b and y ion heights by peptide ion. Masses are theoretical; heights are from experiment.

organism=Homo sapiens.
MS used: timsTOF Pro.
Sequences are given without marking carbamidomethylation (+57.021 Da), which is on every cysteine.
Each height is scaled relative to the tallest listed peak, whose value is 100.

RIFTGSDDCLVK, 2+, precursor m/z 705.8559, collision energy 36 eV
246.181: 76 y2
417.261: 69 b3
518.309: 10 b4
519.296: 100 y4
575.330: 17 b5
634.323: 41 y5
662.362: 19 b6
777.389: 38 b7
892.416: 56 b8
893.403: 31 y8
1052.447: 8 b9
1165.531: 22 b10
1264.599: 9 b11

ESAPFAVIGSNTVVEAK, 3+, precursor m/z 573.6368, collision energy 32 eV
218.150: 27 y2
273.168: 27 y5²⁺
288.119: 27 b3
347.193: 36 y3
385.172: 12 b4
446.261: 46 y4
509.282: 15 y10²⁺
532.240: 9 b5
545.329: 36 y5
603.277: 47 b6
646.377: 17 y6
702.346: 19 b7
716.396: 32 y14²⁺
760.420: 24 y7
847.452: 23 y8
872.451: 12 b9
904.473: 100 y9
1017.557: 14 y10
1187.663: 9 y12

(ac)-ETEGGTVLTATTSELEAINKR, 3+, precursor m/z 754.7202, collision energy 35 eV
402.151: 34 b3
417.257: 38 y3
422.256: 36 y7²⁺
459.172: 37 b4
516.194: 23 b5
530.293: 38 y9²⁺
530.341: 55 y4
580.817: 42 y10²⁺
601.378: 34 y5
631.341: 42 y11²⁺
666.859: 49 y12²⁺
716.310: 7 b7
717.383: 100 y13²⁺
730.421: 31 y6
773.925: 10 y14²⁺
823.460: 35 y15²⁺
843.505: 15 y7
873.983: 51 y16²⁺
902.494: 25 y17²⁺
930.441: 34 b9
931.005: 30 y18²⁺
972.547: 18 y8
995.526: 37 y19²⁺
1044.521: 23 b20²⁺
1046.050: 28 y20²⁺
1059.579: 51 y9
1160.627: 44 y10
1261.675: 28 y11
1332.712: 18 y12
1433.759: 36 y13

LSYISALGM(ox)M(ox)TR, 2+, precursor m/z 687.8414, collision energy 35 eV
364.187: 100 b3
423.202: 50 y3
477.271: 49 b4
564.303: 40 b5
570.237: 44 y4
627.259: 78 y5
635.340: 65 b6
740.343: 60 y6
748.424: 26 b7
811.380: 91 y7
898.412: 87 y8
1011.496: 53 y9

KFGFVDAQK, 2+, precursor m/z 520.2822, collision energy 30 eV
275.171: 81 y2
346.208: 81 y3
461.235: 61 y4
480.261: 100 b4
560.304: 51 y5
694.356: 54 b6
707.372: 39 y6
764.394: 50 y7
765.393: 49 b7
893.452: 30 b8
911.462: 65 y8

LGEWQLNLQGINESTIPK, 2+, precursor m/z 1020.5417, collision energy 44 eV
244.166: 58 y2
300.155: 45 b3
357.250: 100 y3
614.293: 64 b5
674.372: 46 y6
727.377: 37 b6
788.415: 70 y7
841.420: 32 b7
901.499: 24 y8
954.504: 58 b8
958.520: 29 y9
1086.579: 68 y10
1139.584: 12 b10
1199.663: 25 y11
1426.790: 70 y13

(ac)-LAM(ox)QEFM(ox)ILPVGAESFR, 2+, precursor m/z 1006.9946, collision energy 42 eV
322.187: 81 y2
374.174: 43 b3
409.219: 63 y3
502.233: 24 b4
538.262: 56 y4
609.299: 82 y5
631.276: 69 b5
666.321: 92 y6
765.389: 23 y7
778.344: 46 b6
862.442: 100 y8
925.379: 39 b7
975.526: 55 y9
1038.464: 25 b8
1088.610: 30 y10
1151.547: 24 b9
1235.645: 57 y11
1347.669: 21 b11
1382.714: 44 y12

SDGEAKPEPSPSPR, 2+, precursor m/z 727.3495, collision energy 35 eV
460.167: 69 b5
588.262: 65 b6
640.341: 85 y6
685.315: 26 b7
769.384: 11 y7
866.437: 100 y8
994.532: 25 y9
1065.569: 52 y10

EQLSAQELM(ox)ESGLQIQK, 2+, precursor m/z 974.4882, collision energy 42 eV
258.108: 78 b2
275.171: 100 y2
371.193: 61 b3
388.255: 94 y3
458.225: 18 b4
516.314: 18 y4
629.398: 34 y5
657.320: 63 b6
686.420: 92 y6
773.452: 50 y7
786.363: 31 b7
899.447: 19 b8
902.494: 66 y8
1046.482: 35 b9
1049.530: 35 y9
1162.614: 33 y10
1175.525: 34 b10
1262.557: 16 b11
1291.656: 27 y11
1490.752: 20 y13

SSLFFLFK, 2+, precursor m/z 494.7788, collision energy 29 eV
294.181: 100 y2
407.265: 60 y3
554.334: 44 y4
701.402: 91 y5
814.486: 34 y6
842.445: 36 b7
901.518: 60 y7

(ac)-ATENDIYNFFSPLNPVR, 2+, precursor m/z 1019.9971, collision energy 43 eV
215.103: 15 b2
344.145: 20 b3
371.240: 64 y3
458.188: 21 b4
485.283: 38 y4
573.215: 100 b5
686.299: 30 b6
695.420: 98 y6
782.452: 45 y7
849.362: 44 b7
929.520: 33 y8
963.405: 18 b8
1076.589: 23 y9
1110.474: 16 b9
1190.632: 12 y10
1257.542: 3 b10
1353.695: 21 y11
1466.779: 3 y12
1581.806: 3 y13
1695.849: 7 y14